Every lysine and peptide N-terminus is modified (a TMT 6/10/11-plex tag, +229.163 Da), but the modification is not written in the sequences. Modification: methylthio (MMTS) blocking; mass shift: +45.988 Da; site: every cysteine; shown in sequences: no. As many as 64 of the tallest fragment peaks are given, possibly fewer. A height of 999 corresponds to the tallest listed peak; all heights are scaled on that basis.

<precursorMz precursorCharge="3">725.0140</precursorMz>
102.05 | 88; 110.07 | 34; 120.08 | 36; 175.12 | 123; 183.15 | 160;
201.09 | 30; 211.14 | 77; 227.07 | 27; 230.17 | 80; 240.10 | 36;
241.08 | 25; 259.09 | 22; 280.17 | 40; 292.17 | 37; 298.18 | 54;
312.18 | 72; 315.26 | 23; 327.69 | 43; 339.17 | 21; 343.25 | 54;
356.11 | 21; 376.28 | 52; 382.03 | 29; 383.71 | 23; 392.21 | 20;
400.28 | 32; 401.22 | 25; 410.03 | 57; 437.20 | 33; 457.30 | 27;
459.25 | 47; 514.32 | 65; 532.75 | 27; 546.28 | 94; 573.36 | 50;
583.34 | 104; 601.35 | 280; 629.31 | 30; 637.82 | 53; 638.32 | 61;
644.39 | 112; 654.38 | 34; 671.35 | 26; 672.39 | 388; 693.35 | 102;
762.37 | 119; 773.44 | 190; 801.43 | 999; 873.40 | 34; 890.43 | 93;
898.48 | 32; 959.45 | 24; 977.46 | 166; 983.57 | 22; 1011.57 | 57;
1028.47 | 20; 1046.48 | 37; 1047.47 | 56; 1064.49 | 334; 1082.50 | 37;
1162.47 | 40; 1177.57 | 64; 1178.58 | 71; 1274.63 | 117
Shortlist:
#1 LGGGSAEPLSSQS(ph)FSFHR (confidence 95%)
Modifications: phosphorylation on S13
Molecular formula: C89[13C]4H143N25[15N]O32P
Error: -0.1 ppm
Backbone bonds with an ion: 14 of 17
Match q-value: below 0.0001
Species: Mus musculus
Order not shown by the fragments: S10-S13
Peak annotations: 175.12 is y1+, 312.18 is y2+, 459.25 is y3+, 546.28 is y4+, 693.35 is y5+, 1162.47 is y9+, 343.25 is b1+, 400.28 is b2+, 457.30 is b3+, 514.32 is b4+, 601.35 is b5+, 672.39 is b6+, 801.43 is b7+, 898.48 is b8+, 1011.57 is b9+, 762.37 is y6-H3PO4+, 890.43 is y7-H3PO4+, 977.46 is y8-H3PO4+, 1064.49 is y9-H3PO4+, 532.75 is y9-H3PO4++, 1177.57 is y10-H3PO4+, 1274.63 is y11-H3PO4+, 637.82 is y11-H3PO4++, 583.34 is b5-H2O+, 654.38 is b6-H2O+, 315.26 is a1+, 573.36 is a5+, 644.39 is a6+, 773.44 is a7+, 983.57 is a9+, 183.15 is PL-CO internal, 201.09 is AE internal, 211.14 is PL internal, 280.17 is PLS-H2O internal, 298.18 is PLS internal, 102.05 is imm. E, 110.07 is imm. H, 120.08 is imm. F, 230.17 is whole tag, 638.32 is y11-H3PO4++ iso1, 1178.58 is y10-H3PO4+ iso1

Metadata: The sample analysed here came from Mus musculus. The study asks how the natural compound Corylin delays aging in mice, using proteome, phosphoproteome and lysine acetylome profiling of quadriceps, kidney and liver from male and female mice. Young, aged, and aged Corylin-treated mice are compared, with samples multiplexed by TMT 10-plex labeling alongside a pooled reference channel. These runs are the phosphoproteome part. Sample details: strain: C57BL/6J; material: quadriceps muscle; extract: TiO2 phosphopeptide enrichment (acetyl-lysine flow-through); sex: female; mixed groups: young, aged, aged + Corylin, pooled reference. Peptides were produced with trypsin as the protease. Run on Orbitrap Fusion Lumos.